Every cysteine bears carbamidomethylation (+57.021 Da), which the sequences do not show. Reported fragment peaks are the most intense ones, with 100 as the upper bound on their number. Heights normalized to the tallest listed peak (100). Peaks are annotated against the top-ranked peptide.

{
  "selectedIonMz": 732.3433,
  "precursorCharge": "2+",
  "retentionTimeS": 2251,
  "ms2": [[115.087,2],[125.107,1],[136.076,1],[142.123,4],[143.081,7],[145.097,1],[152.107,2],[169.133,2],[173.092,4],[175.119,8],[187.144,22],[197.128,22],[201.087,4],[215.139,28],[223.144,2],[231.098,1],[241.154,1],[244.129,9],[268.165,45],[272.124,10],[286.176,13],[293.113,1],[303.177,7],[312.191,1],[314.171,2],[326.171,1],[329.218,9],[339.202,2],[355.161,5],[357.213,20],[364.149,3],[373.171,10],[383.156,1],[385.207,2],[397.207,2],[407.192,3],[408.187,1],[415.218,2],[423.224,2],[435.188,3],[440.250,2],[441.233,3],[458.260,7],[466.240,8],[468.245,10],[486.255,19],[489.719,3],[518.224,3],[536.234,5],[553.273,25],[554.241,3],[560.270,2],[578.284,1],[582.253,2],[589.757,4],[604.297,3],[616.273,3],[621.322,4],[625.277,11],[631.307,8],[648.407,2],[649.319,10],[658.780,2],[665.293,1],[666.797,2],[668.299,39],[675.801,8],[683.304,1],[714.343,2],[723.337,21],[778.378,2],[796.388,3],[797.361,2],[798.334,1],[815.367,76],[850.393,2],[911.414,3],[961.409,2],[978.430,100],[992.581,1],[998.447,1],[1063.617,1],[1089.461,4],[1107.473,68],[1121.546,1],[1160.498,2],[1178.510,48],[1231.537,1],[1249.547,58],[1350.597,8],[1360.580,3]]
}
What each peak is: y7 (978.43); y6 (815.37); y8 (1107.47); y10 (1249.55); y9 (1178.51); b3-H2O (268.17); y5 (668.30); b2 (215.14); y4 (553.27); a2 (187.14); b2-H2O (197.13); parent-H2O++ (723.34); b4 (357.21); b5 (486.26); b3 (286.18); y10++ (625.28); b6 (649.32); int(AAE) (272.12); b5-H2O (468.25); int(TAAE) (373.17); a4 (329.22); int(TAA) (244.13); y1 (175.12); y11 (1350.60); y11++ (675.80); y3 (466.24); b6-H2O (631.31); y2 (303.18); a5 (458.26); int(AA) (143.08); y8-H2O (1089.46); a6 (621.32); int(AE) (201.09); int(TA) (173.09); y9++ (589.76); int(AAEY) (435.19); b7 (796.39); y10-H2O++ (616.27); b8 (911.41); int(AEY) (364.15); y8++ (554.24); y7++ (489.72); b7-H2O (778.38); b4-H2O (339.20); y11-H2O++ (666.80); int(AA-CO) (115.09); y9-H2O (1160.50); y7-NH3 (961.41); y6-H2O (797.36); int(EY) (293.11); y6++ (408.19); y6-NH3 (798.33); b9 (998.45); int(TA-CO) (145.10); imm. Y (136.08); y10-H2O (1231.54)
Candidate peptides: {"LTAAEYFDSYQR": 0.99}
Mods: none
Chemical formula: C66H94N16O22
Calculated mass: 1462.6729 Da
Mass error: -0.6 ppm
Intensity explained: 92%

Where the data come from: The sample: run type: standard. Fragmentation method: HCD. No biological sample was used; the peptides were synthesised.